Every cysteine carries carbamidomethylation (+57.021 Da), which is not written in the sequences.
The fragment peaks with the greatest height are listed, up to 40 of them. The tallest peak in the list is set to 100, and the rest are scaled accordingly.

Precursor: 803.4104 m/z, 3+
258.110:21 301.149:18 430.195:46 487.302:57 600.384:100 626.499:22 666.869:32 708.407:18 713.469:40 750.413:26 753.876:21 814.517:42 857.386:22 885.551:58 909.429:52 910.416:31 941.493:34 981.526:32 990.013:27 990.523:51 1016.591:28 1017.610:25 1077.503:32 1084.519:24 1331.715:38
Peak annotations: [(487.302, "y4"), (600.384, "y5 +I"), (713.469, "y6 +L"), (814.517, "y7 +T"), (885.551, "y8 +A"), (1016.591, "y9 +M"), (1331.715, "y12 +PSM"), (750.413, "y14++ +PA"), (941.493, "y18++"), (990.013, "y19++ +P"), (301.149, "b3 +TAQ"), (430.195, "b4 +E"), (909.429, "b9"), (1077.503, "b11 +PA"), (258.110, "int QE"), (990.523, "y19++ isotope")]
Best candidate: TAQEPPPGMPAPSMMATLIAQLR
Confidence: very high, 99%
Modifications: none
Molecular formula: C104H174N28O31S3
Cleavages seen: 11 of 22
Measured neutral mass: 2407.209 Da

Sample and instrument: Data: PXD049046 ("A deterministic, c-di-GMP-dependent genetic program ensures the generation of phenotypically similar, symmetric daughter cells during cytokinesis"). Sample from Myxococcus xanthus. The sample: material: cells; treatment: biotin 100 µM and cephalexin 35 µg/ml; time: 4 h; medium: 1% CTT liquid medium; extract: streptavidin enrichment of biotinylated proteins, on-bead tryptic digest. The digesting enzyme was trypsin. The fragmentation method was HCD, and the measurements were made on Orbitrap Exploris 480.